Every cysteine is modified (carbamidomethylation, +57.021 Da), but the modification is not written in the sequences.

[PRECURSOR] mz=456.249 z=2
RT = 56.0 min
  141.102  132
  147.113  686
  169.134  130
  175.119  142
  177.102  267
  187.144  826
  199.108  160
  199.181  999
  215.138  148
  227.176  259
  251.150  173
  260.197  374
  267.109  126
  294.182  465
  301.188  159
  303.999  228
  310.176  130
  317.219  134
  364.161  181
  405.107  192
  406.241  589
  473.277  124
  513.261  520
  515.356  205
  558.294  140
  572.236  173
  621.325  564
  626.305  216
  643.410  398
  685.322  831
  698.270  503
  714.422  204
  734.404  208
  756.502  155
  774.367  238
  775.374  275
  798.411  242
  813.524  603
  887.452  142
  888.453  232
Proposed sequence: LLLDM[Oxidation]YK
Confidence in the match: 0.99
Other candidates: n/a
Modifications: oxidation on M5 | Molecular formula: C42H70N8O12S | Calculated mass: 910.4834 Da | Matched intensity: 33% | Bonds covered: 5 of 6 | Protein match: E3 ubiquitin protein ligase (RNF40, A0AAA9TGQ3) | Position in protein: 671-677 | Taxon: Bos taurus | Measured neutral mass: 910.483 Da | Order not fixed by the main ion series: D4-M5
Ion assignments: 147.113 = y1; 199.181 = a2; 227.176 = b2; 310.176 = y2; 572.236 = y4; 621.325 = y5-CH4SO; 685.322 = y5; 734.404 = y6-CH4SO; 798.411 = y6
Looks chimeric with: VGLQVVAVK/2 at m/z 456.80, with 317.219 = y3; 515.356 = y5; 643.410 = y6; 756.502 = y7; 813.524 = y8

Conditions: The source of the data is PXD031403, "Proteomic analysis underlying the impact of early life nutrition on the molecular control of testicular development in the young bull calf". The sample analysed here came from Bos taurus. The sample: material: testes parenchyma. Protein digestion was performed with trypsin. Data were collected with HCD fragmentation on Q Exactive.